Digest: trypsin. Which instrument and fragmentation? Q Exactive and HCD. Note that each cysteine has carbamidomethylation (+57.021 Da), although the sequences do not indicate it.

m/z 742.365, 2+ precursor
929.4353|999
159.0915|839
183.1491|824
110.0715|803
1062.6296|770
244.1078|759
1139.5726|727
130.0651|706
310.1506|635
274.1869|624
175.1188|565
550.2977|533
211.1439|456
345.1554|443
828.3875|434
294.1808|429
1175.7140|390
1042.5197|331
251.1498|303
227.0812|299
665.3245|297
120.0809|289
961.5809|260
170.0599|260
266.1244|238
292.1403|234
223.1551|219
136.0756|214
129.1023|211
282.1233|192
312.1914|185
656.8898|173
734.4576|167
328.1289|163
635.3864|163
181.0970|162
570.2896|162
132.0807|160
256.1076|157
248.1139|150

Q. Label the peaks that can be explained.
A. y1+ at 175.1188 | y2+ at 274.1869 | y4+ at 550.2977 | y5+ at 665.3245 | y6+ at 828.3875 | y7+ at 929.4353 | y8+ at 1042.5197 | y9+ at 1139.5726 | y9++ at 570.2896 | b2+ at 244.1078 | b3+ at 345.1554 | int(PL-CO) at 183.1491 | int(PL) at 211.1439 | int(TPL-H2O) at 294.1808 | int(TPL) at 312.1914 | immonium F at 120.0809 | immonium Y at 136.0756 | immonium W at 159.0915

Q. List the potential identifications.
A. WGTPLTYDFEVR [0.99]
Probably co-isolated: ATHLTNLVFSILR (2+), giving b3+ at 310.1506 | y5+ at 635.3864 | y6+ at 734.4576 | y8+ at 961.5809 | y9+ at 1062.6296 | y10+ at 1175.7140